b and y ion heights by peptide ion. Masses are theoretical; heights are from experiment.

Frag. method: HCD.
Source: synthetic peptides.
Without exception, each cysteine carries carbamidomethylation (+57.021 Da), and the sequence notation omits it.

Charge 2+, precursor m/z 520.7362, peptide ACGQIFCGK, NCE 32
- 147.113 4 (y1)
- 204.134 21 (y2)
- 232.075 48 (b2)
- 256.120 1 (y4^2)
- 289.096 6 (b3)
- 312.662 1 (y5^2)
- 364.165 53 (y3)
- 376.692 1 (y6^2)
- 405.202 1 (y7^2)
- 417.155 8 (b4)
- 485.218 16 (y8^2)
- 511.233 69 (y4)
- 530.239 2 (b5)
- 624.317 43 (y5)
- 677.308 1 (b6)
- 752.376 10 (y6)
- 809.397 100 (y7)
- 837.338 1 (b7)
- 969.428 3 (y8)

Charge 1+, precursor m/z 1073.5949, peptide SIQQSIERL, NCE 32
- 201.123 22 (b2)
- 288.203 100 (y2)
- 329.182 59 (b3)
- 417.246 10 (y3)
- 457.241 40 (b4)
- 530.330 18 (y4)
- 544.273 55 (b5)
- 617.362 16 (y5)
- 657.357 10 (b6)
- 873.479 13 (y7)
- 942.500 72 (b8)

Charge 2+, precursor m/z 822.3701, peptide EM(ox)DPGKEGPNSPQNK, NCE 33
- 147.113 3 (y1)
- 261.156 11 (y2)
- 392.112 8 (b3)
- 486.267 23 (y4)
- 573.299 7 (y5)
- 626.818 100 (y12^2)
- 684.331 5 (y13^2)
- 757.849 5 (y14^2)
- 784.395 11 (y7)
- 841.416 20 (y8)
- 970.459 14 (y9)
- 1155.575 5 (y11)
- 1158.473 5 (b11)
- 1252.628 22 (y12)

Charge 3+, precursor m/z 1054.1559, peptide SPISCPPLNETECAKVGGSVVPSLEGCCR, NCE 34
- 175.119 26 (y1)
- 185.092 44 (b2)
- 298.176 51 (b3)
- 335.150 3 (y2)
- 385.208 26 (b4)
- 545.239 13 (b5)
- 552.202 30 (y4)
- 642.292 3 (b6)
- 681.244 7 (y5)
- 794.328 5 (y6)
- 881.360 6 (y7)
- 918.432 3 (y17^2)
- 978.413 100 (y8)
- 1077.482 19 (y9)
- 1095.514 4 (b10)
- 1140.554 10 (b22^2)
- 1176.550 7 (y10)
- 1211.562 6 (y22^2)
- 1240.612 10 (b24^2)
- 1263.582 7 (y11)
- 1308.614 12 (y24^2)
- 1320.604 9 (y12)
- 1377.625 38 (y13)
- 1476.693 18 (y14)
- 1604.788 5 (y15)

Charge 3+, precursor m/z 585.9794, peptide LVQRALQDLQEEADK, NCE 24
- 147.113 3 (y1)
- 213.160 22 (b2)
- 249.163 1 (b4^2)
- 262.140 3 (y2)
- 284.682 2 (b5^2)
- 333.177 4 (y3)
- 341.218 4 (b3)
- 341.224 4 (b6^2)
- 360.164 3 (y6^2)
- 405.253 7 (b7^2)
- 416.706 4 (y7^2)
- 462.219 6 (y4)
- 462.767 24 (b8^2)
- 474.219 1 (y8^2)
- 497.319 2 (b4)
- 519.309 5 (b9^2)
- 538.249 3 (y9^2)
- 568.357 6 (b5)
- 583.338 3 (b10^2)
- 591.262 19 (y5)
- 594.791 1 (y10^2)
- 647.859 2 (b11^2)
- 681.441 12 (b6)
- 708.360 8 (y12^2)
- 712.381 8 (b12^2)
- 719.321 29 (y6)
- 747.899 1 (b13^2)
- 772.389 100 (y13^2)
- 805.413 1 (b14^2)
- 809.499 5 (b7)
- 821.923 21 (y14^2)
- 832.405 9 (y7)
- 924.526 16 (b8)
- 947.432 18 (y8)
- 1037.610 5 (b9)
- 1075.490 5 (y9)
- 1165.669 1 (b10)
- 1188.574 1 (y10)

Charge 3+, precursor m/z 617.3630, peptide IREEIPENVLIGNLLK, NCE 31
- 147.113 9 (y1)
- 187.144 1 (y3^2)
- 244.166 1 (y4^2)
- 260.197 10 (y2)
- 264.642 1 (b4^2)
- 270.192 1 (b2)
- 321.184 1 (b5^2)
- 329.218 4 (y6^2)
- 369.711 9 (b6^2)
- 373.281 4 (y3)
- 385.760 5 (y7^2)
- 399.235 3 (b3)
- 434.232 5 (b7^2)
- 435.295 1 (y8^2)
- 487.324 5 (y4)
- 491.254 32 (b8^2)
- 528.278 26 (b4)
- 540.788 44 (b9^2)
- 544.345 76 (y5)
- 597.330 5 (b10^2)
- 605.364 8 (y11^2)
- 641.362 100 (b5)
- 653.872 1 (b11^2)
- 657.429 92 (y6)
- 738.414 1 (b6)
- 739.404 1 (b13^2)
- 770.513 89 (y7)
- 795.946 1 (b14^2)
- 867.457 29 (b7)
- 981.500 57 (b8)
- 983.625 5 (y9)
- 1080.568 21 (b9)
- 1112.667 2 (y10)
- 1193.652 6 (b10)
- 1209.720 1 (y11)

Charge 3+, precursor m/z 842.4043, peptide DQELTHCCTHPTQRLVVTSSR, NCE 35
- 175.119 31 (y1)
- 244.093 79 (b2)
- 262.151 4 (y2)
- 349.183 5 (y3)
- 373.135 79 (b3)
- 450.231 6 (y4)
- 486.219 7 (b4)
- 523.309 4 (y9^2)
- 549.299 8 (y5)
- 573.833 5 (y10^2)
- 587.267 6 (b5)
- 622.359 73 (y11^2)
- 648.367 5 (y6)
- 690.889 29 (y12^2)
- 724.326 5 (b6)
- 741.413 22 (y13^2)
- 761.452 7 (y7)
- 821.428 56 (y14^2)
- 884.357 4 (b7)
- 901.443 100 (y15^2)
- 939.423 3 (b15^2)
- 969.973 79 (y16^2)
- 1020.497 68 (y17^2)
- 1077.039 22 (y18^2)
- 1141.560 15 (y19^2)

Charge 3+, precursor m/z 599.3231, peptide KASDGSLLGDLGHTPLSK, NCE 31
- 147.113 64 (y1)
- 200.139 29 (b2)
- 234.145 64 (y2)
- 287.171 7 (b3)
- 330.172 8 (b7^2)
- 341.698 40 (y6^2)
- 347.229 9 (y3)
- 370.208 32 (y7^2)
- 386.714 9 (b8^2)
- 402.198 26 (b4)
- 426.751 68 (y8^2)
- 444.282 100 (y4)
- 472.738 10 (b10^2)
- 484.264 10 (y9^2)
- 512.775 36 (y10^2)
- 545.329 53 (y5)
- 546.252 26 (b6)
- 569.317 25 (y11^2)
- 625.859 9 (y12^2)
- 626.320 31 (b13^2)
- 659.336 98 (b7)
- 676.844 53 (b14^2)
- 682.388 31 (y6)
- 697.886 21 (y14^2)
- 739.410 82 (y7)
- 755.399 20 (y15^2)
- 772.420 21 (b8)
- 781.912 30 (b16^2)
- 798.915 57 (y16^2)
- 825.428 20 (b17^2)
- 834.434 47 (y17^2)
- 852.494 26 (y8)
- 944.468 64 (b10)
- 967.521 13 (y9)
- 1024.542 71 (y10)
- 1057.552 12 (b11)
- 1114.574 14 (b12)
- 1137.626 23 (y11)